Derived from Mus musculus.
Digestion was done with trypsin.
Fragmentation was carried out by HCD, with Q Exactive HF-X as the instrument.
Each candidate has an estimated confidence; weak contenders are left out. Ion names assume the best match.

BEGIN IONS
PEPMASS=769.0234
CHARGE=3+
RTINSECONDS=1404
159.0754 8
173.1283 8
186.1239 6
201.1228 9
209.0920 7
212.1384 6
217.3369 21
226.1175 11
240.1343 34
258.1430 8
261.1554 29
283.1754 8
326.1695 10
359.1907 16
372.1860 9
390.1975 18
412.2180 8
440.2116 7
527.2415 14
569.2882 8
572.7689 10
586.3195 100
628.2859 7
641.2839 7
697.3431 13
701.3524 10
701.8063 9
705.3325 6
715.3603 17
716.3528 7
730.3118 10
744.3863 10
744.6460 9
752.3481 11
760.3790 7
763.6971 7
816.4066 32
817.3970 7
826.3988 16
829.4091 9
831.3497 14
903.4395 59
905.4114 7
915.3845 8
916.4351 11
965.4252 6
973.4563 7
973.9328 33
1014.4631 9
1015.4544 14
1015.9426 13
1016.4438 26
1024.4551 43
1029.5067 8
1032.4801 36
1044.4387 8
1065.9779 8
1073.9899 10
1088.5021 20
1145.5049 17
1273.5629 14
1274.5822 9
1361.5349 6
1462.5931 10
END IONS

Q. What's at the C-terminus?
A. K (lysine).

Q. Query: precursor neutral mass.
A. It comes to 2304.048 Da, via (m/z − 1.00728) × 3.

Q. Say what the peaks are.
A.
y_2	261.1554
y_3	390.1975
y_5	586.3195
y_6	715.3603
y_7	816.4066
y_8	903.4395
y_9	1032.4801
y_18²⁺	973.9328
y_19²⁺	1024.4551
y_20²⁺	1073.9899
b_2	159.0754
b_3	258.1430
b_4	359.1907
b_7	701.3524
b_8	829.4091
b_9	916.4351
b_10	973.4563
b_11	1088.5021
b_12	1145.5049
b_13	1273.5629
b_14²⁺	701.8063
y_3-H2O	372.1860
y_5-NH3	569.2882
y_6-H2O	697.3431
y_9-H2O	1014.4631
y_9-NH3	1015.4544
y_14-NH3²⁺	730.3118
y_18-NH3²⁺	965.4252
y_19-NH3²⁺	1015.9426
b_3-H2O	240.1343
b_6-H2O	527.2415
b_13-H2O²⁺	628.2859
internal TV-CO	173.1283
internal TV	201.1228
internal EPV	326.1695
internal PVEN	440.2116
y_19-NH3²⁺ M+1	1016.4438

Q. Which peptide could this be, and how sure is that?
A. GTVTGERQSGDGQESTEPVENK (near certain, 99%)